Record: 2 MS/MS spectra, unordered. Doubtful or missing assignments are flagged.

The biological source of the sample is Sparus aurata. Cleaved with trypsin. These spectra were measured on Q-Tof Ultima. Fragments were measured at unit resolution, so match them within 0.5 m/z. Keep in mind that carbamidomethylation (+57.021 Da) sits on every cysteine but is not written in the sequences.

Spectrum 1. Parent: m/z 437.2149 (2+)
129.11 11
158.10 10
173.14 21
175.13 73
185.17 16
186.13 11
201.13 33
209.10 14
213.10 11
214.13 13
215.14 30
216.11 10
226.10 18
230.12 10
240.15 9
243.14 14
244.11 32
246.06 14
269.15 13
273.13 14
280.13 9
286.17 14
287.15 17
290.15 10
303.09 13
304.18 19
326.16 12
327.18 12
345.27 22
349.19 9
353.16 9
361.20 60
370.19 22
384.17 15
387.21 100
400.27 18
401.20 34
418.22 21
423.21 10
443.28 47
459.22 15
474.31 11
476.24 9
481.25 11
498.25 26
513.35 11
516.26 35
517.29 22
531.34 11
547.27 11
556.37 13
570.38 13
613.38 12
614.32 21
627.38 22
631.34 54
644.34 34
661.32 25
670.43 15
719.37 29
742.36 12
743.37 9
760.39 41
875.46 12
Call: not identified
Neutral mass: 872.415 Da

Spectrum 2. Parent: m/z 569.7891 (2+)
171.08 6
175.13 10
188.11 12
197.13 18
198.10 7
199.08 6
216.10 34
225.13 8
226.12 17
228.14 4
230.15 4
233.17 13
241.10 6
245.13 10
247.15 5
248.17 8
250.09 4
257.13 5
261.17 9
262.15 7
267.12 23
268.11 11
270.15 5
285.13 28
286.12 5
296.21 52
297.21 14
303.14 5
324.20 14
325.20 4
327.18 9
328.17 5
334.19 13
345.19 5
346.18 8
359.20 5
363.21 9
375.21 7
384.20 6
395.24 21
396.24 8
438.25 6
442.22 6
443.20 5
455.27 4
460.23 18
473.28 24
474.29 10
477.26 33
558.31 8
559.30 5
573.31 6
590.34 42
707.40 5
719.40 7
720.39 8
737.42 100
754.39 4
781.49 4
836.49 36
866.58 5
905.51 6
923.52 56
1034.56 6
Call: NTSVFINTSR (confidence 99%)
Formula: C48H79N15O17
Backbone bonds with an ion: 8 of 9
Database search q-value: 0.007
From protein: Glyoxylate reductase/hydroxypyruvate reductase (grhprb, A0A671UDP4)
Protein positions: 267-276
Organism: Sparus aurata
Neutral mass: 1137.564 Da
Order not shown by the fragments: N1-T2
Identified fragments: 175.13 [y(1)], 262.15 [y(2)], 363.21 [y(3)], 477.26 [y(4)], 590.34 [y(5)], 737.42 [y(6)], 836.49 [y(7)], 923.52 [y(8)], 216.10 [b(2)], 303.14 [b(3)], 245.13 [y(2)-NH3], 345.19 [y(3)-H2O], 346.18 [y(3)-NH3], 460.23 [y(4)-NH3], 573.31 [y(5)-NH3], 719.40 [y(6)-H2O], 720.39 [y(6)-NH3], 905.51 [y(8)-H2O], 285.13 [b(3)-H2O], 384.20 [b(4)-H2O], 188.11 [a(2)]